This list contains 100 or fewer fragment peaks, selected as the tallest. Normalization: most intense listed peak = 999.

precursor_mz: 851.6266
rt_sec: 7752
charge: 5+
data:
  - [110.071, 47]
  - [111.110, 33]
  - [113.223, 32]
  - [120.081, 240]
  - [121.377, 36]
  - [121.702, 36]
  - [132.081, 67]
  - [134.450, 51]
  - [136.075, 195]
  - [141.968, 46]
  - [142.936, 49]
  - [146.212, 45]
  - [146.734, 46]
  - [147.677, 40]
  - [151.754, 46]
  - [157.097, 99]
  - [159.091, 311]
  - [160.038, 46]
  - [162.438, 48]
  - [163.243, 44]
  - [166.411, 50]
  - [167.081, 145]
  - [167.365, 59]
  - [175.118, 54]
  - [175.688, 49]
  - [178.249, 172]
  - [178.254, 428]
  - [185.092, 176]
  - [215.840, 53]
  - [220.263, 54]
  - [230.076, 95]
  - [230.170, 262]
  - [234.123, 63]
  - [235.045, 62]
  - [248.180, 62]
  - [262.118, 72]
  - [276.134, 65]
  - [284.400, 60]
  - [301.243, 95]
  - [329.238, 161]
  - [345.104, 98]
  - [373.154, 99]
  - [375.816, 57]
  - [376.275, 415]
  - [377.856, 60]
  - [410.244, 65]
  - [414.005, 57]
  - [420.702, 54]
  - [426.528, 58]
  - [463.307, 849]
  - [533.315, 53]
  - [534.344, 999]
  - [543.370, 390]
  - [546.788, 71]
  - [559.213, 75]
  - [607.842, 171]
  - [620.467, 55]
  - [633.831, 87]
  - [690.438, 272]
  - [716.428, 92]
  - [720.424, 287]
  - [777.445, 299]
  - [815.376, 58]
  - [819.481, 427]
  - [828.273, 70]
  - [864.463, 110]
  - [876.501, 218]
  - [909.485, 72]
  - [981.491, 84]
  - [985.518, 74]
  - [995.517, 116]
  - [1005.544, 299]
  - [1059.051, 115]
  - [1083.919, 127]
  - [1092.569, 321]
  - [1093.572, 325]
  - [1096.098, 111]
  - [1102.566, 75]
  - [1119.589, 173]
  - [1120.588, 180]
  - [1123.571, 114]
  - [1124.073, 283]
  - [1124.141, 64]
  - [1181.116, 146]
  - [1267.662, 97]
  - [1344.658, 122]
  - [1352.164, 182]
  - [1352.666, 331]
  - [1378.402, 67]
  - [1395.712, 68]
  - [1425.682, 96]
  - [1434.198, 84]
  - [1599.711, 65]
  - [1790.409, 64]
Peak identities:
* 120.081 = imm(F)
* 136.075 = imm(Y)
* 157.097 = PS-CO internal
* 159.091 = imm(W)
* 167.081 = PS-H2O internal
* 185.092 = PS internal
* 230.076 = ND internal
* 230.170 = whole tag
* 234.123 = NF-CO internal
* 262.118 = NF internal
* 276.134 = FQ internal
* 301.243 = a1
* 329.238 = b1
* 345.104 = NDD internal
* 373.154 = PSMG internal
* 376.275 = y1
* 463.307 = y2
* 534.344 = y3
* 543.370 = b3
* 546.788 = y8++
* 690.438 = b4
* 720.424 = y4
* 777.445 = y5
* 819.481 = b5
* 876.501 = b6
* 995.517 = y7
* 1005.544 = b7
* 1092.569 = y8
* 1093.572 = y8 isotope
* 1102.566 = b8-NH3
* 1119.589 = b8
* 1120.588 = b8 isotope
Call: [TMT6plex]-VTLFEGENFQGC[Carbamidomethyl]K[TMT6plex]FELNDDYPSLPSMGWASK[TMT6plex] 90%
PTMs: a TMT 6/10/11-plex tag on the N-terminus, carbamidomethylation on C12, a TMT 6/10/11-plex tag on K13 and a TMT 6/10/11-plex tag on K31; Formula: C184[13C]12H292N41[15N]3O57S2; Error: -2.2 ppm; Intensity explained: 60%; Backbone bonds with an ion: 14 of 30; Organism: Bos taurus; Order not shown by the fragments: T2-L3, F9-L23, S25-M26

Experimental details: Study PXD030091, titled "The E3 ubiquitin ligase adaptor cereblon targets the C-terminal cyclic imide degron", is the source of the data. The study's record names Homo sapiens and Bos taurus. Sample conditions: material: eye lens; extract: tryptic peptides, high-pH reversed-phase fraction; fraction: 4. Enzyme used for proteolysis: trypsin. Instrument and fragmentation method: Orbitrap Fusion Lumos, HCD.